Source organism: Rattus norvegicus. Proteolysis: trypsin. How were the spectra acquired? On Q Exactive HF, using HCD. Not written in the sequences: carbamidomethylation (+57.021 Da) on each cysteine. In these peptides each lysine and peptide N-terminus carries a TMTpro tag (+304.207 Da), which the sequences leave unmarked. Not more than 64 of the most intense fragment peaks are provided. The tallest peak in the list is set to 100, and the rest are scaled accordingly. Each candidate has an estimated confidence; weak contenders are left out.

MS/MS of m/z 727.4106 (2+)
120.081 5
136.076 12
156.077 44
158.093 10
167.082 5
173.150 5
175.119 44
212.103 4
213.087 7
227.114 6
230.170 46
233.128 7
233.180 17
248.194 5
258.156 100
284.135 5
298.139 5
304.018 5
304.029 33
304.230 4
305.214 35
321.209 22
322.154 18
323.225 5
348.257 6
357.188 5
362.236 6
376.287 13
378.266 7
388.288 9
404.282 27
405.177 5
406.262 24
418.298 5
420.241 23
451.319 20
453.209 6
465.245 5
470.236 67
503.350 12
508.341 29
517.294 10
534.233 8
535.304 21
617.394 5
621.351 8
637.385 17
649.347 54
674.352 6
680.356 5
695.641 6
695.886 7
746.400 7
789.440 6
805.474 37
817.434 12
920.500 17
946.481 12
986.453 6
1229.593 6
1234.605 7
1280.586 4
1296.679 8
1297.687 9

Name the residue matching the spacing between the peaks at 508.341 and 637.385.
A residue mass of 129.043, that of glutamate (E), matches the observed gap of 129.044.

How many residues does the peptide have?
Length: 8 residues.

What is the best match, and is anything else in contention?
TENPAEGK
ID confidence: near certain

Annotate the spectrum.
y1 at 451.32; y2 at 508.34; y3 at 637.39; y5 at 805.47; b1 at 406.26; b2 at 535.30; b3 at 649.35; b4 at 746.40; b5 at 817.43; b6 at 946.48; b2-18 at 517.29; a1 at 378.27; a3 at 621.35; a5 at 789.44; int(PAE) at 298.14; intact tag at 305.21

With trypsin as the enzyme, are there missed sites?
No missed sites.